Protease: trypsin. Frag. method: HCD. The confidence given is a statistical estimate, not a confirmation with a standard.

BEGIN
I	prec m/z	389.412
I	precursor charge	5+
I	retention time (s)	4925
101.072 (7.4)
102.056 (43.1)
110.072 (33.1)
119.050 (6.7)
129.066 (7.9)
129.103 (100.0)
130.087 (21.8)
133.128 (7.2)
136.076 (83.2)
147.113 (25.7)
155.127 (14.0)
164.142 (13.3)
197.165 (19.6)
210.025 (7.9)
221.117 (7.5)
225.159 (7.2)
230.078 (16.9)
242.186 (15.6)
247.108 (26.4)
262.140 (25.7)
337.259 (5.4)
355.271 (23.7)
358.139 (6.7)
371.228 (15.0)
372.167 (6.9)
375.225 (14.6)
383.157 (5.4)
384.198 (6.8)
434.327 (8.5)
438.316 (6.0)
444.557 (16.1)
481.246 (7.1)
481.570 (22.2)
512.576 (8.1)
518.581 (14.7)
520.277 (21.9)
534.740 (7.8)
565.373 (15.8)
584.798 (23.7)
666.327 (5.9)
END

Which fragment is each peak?
  101.072 imm Q
  102.056 imm E
  110.072 imm H
  129.103 y1-H2O
  130.087 y1-NH3
  136.076 imm Y
  147.113 y1
  225.159 b2-NH3
  242.186 b2
  262.140 y2
  337.259 b3-H2O
  355.271 b3
  375.225 y3
  444.557 y10^3+
  520.277 y8^2+
  584.798 y9^2+
  666.327 y10^2+

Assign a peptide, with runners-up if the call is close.
KLIEQYELREEHIDK
Posterior probability: 0.99
Other possibilities: none

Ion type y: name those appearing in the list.
y1, y2, y3, y8, y9 and y10.

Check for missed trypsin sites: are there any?
The chain stayed uncut after K1 and R9, which makes 2.

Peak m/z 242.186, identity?
Ion: b2. m/z: 242.186. Corresponds to the first 2 residues (KL), charge 1+.

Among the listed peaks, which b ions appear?
b2 and b3.